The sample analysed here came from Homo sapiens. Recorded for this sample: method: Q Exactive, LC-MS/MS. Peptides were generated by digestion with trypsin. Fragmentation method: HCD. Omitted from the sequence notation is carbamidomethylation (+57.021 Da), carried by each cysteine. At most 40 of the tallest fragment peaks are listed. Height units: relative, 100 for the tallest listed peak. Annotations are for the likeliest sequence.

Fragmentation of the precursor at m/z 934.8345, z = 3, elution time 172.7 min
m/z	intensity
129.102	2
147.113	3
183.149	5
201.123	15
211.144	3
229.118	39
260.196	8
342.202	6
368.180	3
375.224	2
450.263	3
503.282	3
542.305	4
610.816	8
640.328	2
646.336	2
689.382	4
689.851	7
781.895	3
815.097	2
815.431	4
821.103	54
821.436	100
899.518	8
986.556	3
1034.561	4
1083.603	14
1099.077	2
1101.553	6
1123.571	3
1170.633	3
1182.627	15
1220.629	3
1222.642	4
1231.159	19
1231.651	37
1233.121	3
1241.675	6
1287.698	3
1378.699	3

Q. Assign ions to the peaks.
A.
y1-H2O	129.10
y1	147.11
a2	201.12
b2	229.12
y2	260.20
b3	342.20
y3	375.22
y8 2+	450.26
y4	503.28
y10 2+	542.31
int(PLSVQD)	640.33
y6	689.38
y23 3+	821.10
y23 3+ isotope	821.44
y8	899.52
y9	986.56
y10	1083.60
y11	1170.63
y22 2+	1182.63
y23-NH3 2+	1222.64
y23 2+	1231.16
y23 2+ isotope	1231.65
y12	1241.68
y24 2+	1287.70

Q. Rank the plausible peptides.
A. VELPPAELVQRDVDASPSPLSVQDLK
How sure: near certain, 99%